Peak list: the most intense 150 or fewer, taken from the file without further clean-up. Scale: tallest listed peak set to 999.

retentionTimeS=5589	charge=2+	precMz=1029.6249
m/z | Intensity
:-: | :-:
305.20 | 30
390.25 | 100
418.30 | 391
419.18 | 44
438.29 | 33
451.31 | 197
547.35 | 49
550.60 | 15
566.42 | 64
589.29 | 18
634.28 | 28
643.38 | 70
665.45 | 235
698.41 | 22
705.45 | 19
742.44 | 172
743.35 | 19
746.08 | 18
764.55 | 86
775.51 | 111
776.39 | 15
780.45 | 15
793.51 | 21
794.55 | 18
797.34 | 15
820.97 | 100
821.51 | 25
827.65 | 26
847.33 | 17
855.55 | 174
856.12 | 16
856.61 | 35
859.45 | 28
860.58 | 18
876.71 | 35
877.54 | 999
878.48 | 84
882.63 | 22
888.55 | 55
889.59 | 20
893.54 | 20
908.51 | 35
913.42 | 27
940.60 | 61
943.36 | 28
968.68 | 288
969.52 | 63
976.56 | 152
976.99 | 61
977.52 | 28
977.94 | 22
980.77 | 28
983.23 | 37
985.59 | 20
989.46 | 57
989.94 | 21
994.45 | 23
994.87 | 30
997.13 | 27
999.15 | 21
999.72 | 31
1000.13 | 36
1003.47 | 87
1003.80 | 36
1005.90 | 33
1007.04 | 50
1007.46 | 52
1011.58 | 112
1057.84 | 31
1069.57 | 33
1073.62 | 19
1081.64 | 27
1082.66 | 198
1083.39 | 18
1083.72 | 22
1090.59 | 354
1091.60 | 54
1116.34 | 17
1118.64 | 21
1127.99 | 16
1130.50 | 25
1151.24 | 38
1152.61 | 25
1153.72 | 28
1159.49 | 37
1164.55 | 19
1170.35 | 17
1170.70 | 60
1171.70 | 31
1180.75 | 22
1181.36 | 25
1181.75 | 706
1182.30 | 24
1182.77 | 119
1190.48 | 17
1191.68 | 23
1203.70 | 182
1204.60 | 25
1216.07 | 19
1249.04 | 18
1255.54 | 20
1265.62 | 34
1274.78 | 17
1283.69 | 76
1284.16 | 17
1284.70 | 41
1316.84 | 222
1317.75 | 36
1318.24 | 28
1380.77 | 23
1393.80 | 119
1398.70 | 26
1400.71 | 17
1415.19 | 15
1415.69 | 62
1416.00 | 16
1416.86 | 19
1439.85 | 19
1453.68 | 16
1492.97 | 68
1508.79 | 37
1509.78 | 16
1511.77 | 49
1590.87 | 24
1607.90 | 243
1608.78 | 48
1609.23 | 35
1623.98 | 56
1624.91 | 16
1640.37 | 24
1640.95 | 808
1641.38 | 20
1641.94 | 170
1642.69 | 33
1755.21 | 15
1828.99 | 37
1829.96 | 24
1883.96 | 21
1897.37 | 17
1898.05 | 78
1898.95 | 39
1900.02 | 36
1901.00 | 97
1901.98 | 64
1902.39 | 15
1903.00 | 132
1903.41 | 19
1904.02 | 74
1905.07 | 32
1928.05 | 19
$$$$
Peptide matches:
1. (+304.21)-LPQVLINVPDVDK(+304.21)	0.99
Molecular formula: C82[13C]14H162N18[15N]4O26; Precursor error: -1.4 ppm; Intensity explained: 62%; Bonds covered: 11 of 12; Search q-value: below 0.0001; From protein: Phosphoglucosamine mutase (glmM, A0A291QEC1); Protein's organism: Streptomyces formicae; Neutral mass: 2057.235 Da; Order taken from the database: P2-Q3
Identified fragments:
mz,ion
451.31,y1
566.42,y2
665.45,y3
780.45,y4
877.54,y5
976.56,y6
1090.59,y7
1203.70,y8
1316.84,y9
1640.95,y12
820.97,y12(2+)
418.30,b1
643.38,b3
742.44,b4
855.55,b5
968.68,b6
1082.66,b7
1181.75,b8
1393.80,b10
1492.97,b11
1607.90,b12
859.45,y5-H2O
1623.98,y12-NH3
1590.87,b12-NH3
390.25,a1
827.65,a5
940.60,a6
1153.72,a8
419.18,b1 M+1
743.35,b4 M+1
860.58,y5-H2O M+1
878.48,y5 M+1
969.52,b6 M+1
1091.60,y7 M+1
1204.60,y8 M+1
1317.75,y9 M+1
1608.78,b12 M+1
1624.91,y12-NH3 M+1

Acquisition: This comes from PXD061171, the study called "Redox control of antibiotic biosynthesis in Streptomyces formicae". organism=Streptomyces formicae. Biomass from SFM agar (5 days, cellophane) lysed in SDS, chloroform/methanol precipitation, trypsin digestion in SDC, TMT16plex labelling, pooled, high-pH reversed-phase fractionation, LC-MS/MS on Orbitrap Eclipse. The sample: material: whole-cell biomass; medium: SFM agar; time: 5 days growth. Enzymatic digestion was performed using trypsin. Which instrument and fragmentation? Orbitrap Eclipse and CID. MS2 resolution: low (0.5 m/z tolerance).